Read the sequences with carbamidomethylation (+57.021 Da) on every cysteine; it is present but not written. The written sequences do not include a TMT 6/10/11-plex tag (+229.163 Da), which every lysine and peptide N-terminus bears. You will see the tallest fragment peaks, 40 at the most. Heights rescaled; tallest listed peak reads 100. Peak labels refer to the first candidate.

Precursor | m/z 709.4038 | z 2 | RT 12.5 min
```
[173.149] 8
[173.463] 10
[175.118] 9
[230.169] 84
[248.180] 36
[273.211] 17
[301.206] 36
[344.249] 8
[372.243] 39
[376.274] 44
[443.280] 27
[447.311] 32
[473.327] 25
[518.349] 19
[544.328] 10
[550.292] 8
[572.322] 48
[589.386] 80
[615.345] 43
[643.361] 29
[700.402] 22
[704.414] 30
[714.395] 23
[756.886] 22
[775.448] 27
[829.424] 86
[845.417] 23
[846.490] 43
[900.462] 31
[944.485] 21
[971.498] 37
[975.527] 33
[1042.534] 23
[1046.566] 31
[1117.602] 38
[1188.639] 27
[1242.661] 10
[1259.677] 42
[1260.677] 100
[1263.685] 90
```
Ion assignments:
m/z 376.274: y1+
m/z 447.311: y2+
m/z 518.349: y3+
m/z 589.386: y4+
m/z 704.414: y5+
m/z 775.448: y6+
m/z 846.490: y7+
m/z 975.527: y8+
m/z 1046.566: y9+
m/z 1117.602: y10+
m/z 301.206: b1+
m/z 372.243: b2+
m/z 443.280: b3+
m/z 572.322: b4+
m/z 643.361: b5+
m/z 714.395: b6+
m/z 829.424: b7+
m/z 900.462: b8+
m/z 971.498: b9+
m/z 1042.534: b10+
m/z 273.211: a1+
m/z 344.249: a2+
m/z 544.328: a4+
m/z 700.402: p-H2O++
m/z 230.169: intact tag
Suggested sequence: AAAEAADAAAK
Assignment confidence: 0.99
Modified residues: only the fixed ones; Backbone bonds with an ion: 10 of 10; Observed mass: 1416.793 Da; Residues whose order the peaks leave open: none

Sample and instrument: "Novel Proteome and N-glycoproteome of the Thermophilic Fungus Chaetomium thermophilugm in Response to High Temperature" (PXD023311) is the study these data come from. Material from Thermochaetoides thermophila was analysed. The study asks how the thermophilic fungus Chaetomium thermophilum adapts to high temperature. Mycelia grown for 3 days at the minimum, optimum and maximum growth temperatures (30, 50 and 55 °C) were compared by TMT-labelled quantitative proteomics and HILIC-enriched N-glycoproteomics. Digestion: trypsin. MS instrument: Q Exactive Plus | fragmentation: HCD.